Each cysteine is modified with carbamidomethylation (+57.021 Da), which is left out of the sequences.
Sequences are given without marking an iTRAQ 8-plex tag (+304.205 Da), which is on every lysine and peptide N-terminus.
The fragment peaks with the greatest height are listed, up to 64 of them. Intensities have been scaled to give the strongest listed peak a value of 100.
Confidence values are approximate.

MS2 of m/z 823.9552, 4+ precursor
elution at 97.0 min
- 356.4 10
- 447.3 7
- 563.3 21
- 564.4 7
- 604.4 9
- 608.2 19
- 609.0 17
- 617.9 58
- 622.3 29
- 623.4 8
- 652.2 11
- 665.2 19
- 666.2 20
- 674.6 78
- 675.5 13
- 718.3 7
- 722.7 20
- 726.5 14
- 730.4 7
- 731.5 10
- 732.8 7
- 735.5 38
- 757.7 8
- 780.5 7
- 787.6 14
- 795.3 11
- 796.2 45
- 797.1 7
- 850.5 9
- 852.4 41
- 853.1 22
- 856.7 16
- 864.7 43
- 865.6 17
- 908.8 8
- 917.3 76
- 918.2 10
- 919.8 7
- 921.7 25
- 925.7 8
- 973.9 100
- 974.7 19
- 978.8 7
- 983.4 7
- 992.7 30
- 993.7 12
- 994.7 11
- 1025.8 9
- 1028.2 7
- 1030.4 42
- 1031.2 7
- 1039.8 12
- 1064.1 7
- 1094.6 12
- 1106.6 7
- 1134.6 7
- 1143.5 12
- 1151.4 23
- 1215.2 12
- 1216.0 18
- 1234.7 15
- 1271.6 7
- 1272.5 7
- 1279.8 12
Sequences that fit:
  TSEIEGANQLLELFDLGKYFIQR, probability 99%
Precursor mass error: -1.4 ppm
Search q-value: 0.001
Protein match: Magnesium-dependent phosphatase 1 (Mdp1, D4A4U3)
Protein positions: 71-93
Precursor neutral mass: 3291.792 Da
Ion assignments: y13^2+ 973.9; b10^2+ 674.6; y12^2+ 917.3; b9^2+ 617.9; b5 864.7; y14^2+ 1030.4; b13^2+ or y11^2+ 852.4; b4 735.5; b7 992.7; b3 622.3; b6 921.7; y16^2+ 1151.4; y4 563.3; y8^2+ 665.2; b5 iso1 865.6; b9 1234.7; y5 726.5; b7 iso1 993.7; y19^2+ 1279.8; y15^2+ 1094.6; b16^2+ 1039.8; y18^2+ 1215.2; b3-H2O 604.4; b3 iso1 623.4; b14^2+ 925.7; y4 iso1 564.4; b15^2+ 983.4; b8 1106.6

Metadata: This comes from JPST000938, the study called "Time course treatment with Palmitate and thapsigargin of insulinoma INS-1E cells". Species: Rattus rattus. Recorded for this sample: material: INS-1E insulinoma cells; strain: INS-1E. Protease: trypsin. Mass spectrometer: LTQ Orbitrap Velos. Fragmentation method: CID. Fragment masses are of low resolution, good to about 0.5 m/z.